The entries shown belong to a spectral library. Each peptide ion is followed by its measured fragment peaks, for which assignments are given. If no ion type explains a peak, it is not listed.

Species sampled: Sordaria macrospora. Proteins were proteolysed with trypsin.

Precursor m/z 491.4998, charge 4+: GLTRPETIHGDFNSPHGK
143.118 ... 999 = a2
147.113 ... 73 = y1
171.113 ... 107 = b2
195.088 ... 176 = internal HG
204.134 ... 326 = y2
235.119 ... 288 = internal PH
310.114 ... 132 = internal HGD
341.193 ... 425 = y3
420.236 ... 232 = y4-H2O
428.260 ... 104 = b4
438.246 ... 651 = y4
457.183 ... 59 = internal HGDF
507.264 ... 56 = y5-H2O
525.283 ... 166 = y5
598.292 ... 91 = y16 3+
622.292 ... 86 = y6-NH3
639.316 ... 115 = y6
654.354 ... 213 = b6
662.834 ... 92 = b12 2+
719.852 ... 114 = b13 2+
727.406 ... 51 = a7
737.388 ... 174 = b7-H2O
754.868 ... 51 = b14-NH3 2+
755.411 ... 233 = b7
786.380 ... 79 = y7
868.491 ... 665 = b8
941.407 ... 73 = y9-NH3
958.441 ... 291 = y9
1005.542 ... 179 = b9
1078.472 ... 155 = y10-NH3
1095.484 ... 463 = y10
1177.595 ... 944 = b11
1775.852 ... 417 = y16-NH3
Chance of being right: 0.99

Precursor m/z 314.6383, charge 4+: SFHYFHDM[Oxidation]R
110.071 ... 999 = immonium H
120.081 ... 915 = immonium F
136.076 ... 407 = immonium Y
157.109 ... 29 = y1-H2O
175.119 ... 53 = y1
255.625 ... 41 = y4-CH4SO 2+
257.140 ... 47 = internal FH-CO
258.156 ... 466 = y2-CH4SO
273.135 ... 124 = internal HY-CO
285.134 ... 290 = internal FH
287.625 ... 30 = y4 2+
301.130 ... 135 = internal HY
322.154 ... 220 = y2
373.183 ... 284 = y3-CH4SO
437.182 ... 73 = y3
448.200 ... 232 = internal FHY
510.242 ... 186 = y4-CH4SO
574.243 ... 47 = y4
657.312 ... 139 = y5-CH4SO
Chance of being right: 0.98

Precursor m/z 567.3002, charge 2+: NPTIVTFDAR
86.097 ... 999 = immonium L/I
87.056 ... 40 = a1
120.081 ... 139 = immonium F
175.119 ... 328 = y1
195.075 ... 78 = b2-NH3
212.103 ... 205 = b2
246.156 ... 550 = y2
295.140 ... 204 = b3-H2O
313.152 ... 51 = b3
508.253 ... 82 = y4
609.299 ... 281 = y5
708.367 ... 436 = y6
821.448 ... 104 = y7
922.494 ... 48 = y8
Chance of being right: 0.99

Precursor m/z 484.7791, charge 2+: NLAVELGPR
70.064 ... 53 = immonium P
72.081 ... 154 = immonium V
84.045 ... 79 = immonium E-H2O
86.097 ... 337 = immonium L/I
87.055 ... 32 = a1
102.055 ... 47 = immonium E
158.094 ... 22 = y1-NH3
175.119 ... 252 = y1
200.139 ... 999 = a2
211.107 ... 52 = b2-NH3
228.133 ... 404 = b2
255.144 ... 34 = y2-NH3
282.143 ... 60 = b3-NH3
299.171 ... 194 = b3
312.165 ... 70 = y3-NH3
329.192 ... 127 = y3
442.276 ... 200 = y4
571.319 ... 285 = y5
670.385 ... 444 = y6
741.425 ... 958 = y7
Chance of being right: 0.99

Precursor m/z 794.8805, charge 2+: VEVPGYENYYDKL
136.076 ... 58 = immonium Y
155.081 ... 49 = internal PG
201.123 ... 276 = a2
229.118 ... 999 = b2
244.129 ... 43 = internal DK
260.197 ... 68 = y2
318.145 ... 35 = internal PGY
328.187 ... 65 = b3
375.224 ... 22 = y3
447.187 ... 67 = internal PGYE
538.290 ... 40 = y4
561.228 ... 52 = internal PGYEN
622.285 ... 15 = y10-H2O 2+
631.290 ... 236 = y10 2+
680.819 ... 31 = y11 2+
701.349 ... 31 = y5
724.294 ... 78 = internal PGYENY
815.392 ... 75 = y6
926.413 ... 11 = y7-H2O
944.430 ... 58 = y7
1107.495 ... 40 = y8
1164.520 ... 140 = y9
1243.555 ... 32 = y10-H2O
1244.537 ... 28 = y10-NH3
1261.569 ... 658 = y10
1360.629 ... 54 = y11
Chance of being right: 0.99

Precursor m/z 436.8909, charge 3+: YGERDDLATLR
112.087 ... 15 = immonium R-NH3
136.075 ... 822 = immonium Y
158.092 ... 26 = y1-NH3
175.118 ... 170 = y1
187.143 ... 28 = internal TL-CO
193.097 ... 21 = a2
215.138 ... 19 = internal TL
221.091 ... 23 = b2
271.176 ... 39 = y2-NH3
288.202 ... 65 = y2
368.648 ... 42 = b6 2+
389.250 ... 243 = y3
442.277 ... 31 = y4-H2O
443.262 ... 15 = y4-NH3
458.199 ... 20 = internal GERD
460.287 ... 296 = y4
471.754 ... 14 = y8-NH3 2+
516.204 ... 18 = internal ERDD
535.784 ... 27 = y9-H2O 2+
544.788 ... 81 = y9 2+
688.396 ... 22 = y6
718.280 ... 15 = b6-H2O
719.261 ... 86 = b6-NH3
736.291 ... 261 = b6
803.425 ... 34 = y7
849.371 ... 65 = b7
959.525 ... 81 = y8
1127.578 ... 135 = y10-H2O
1145.591 ... 999 = y10
Chance of being right: 0.99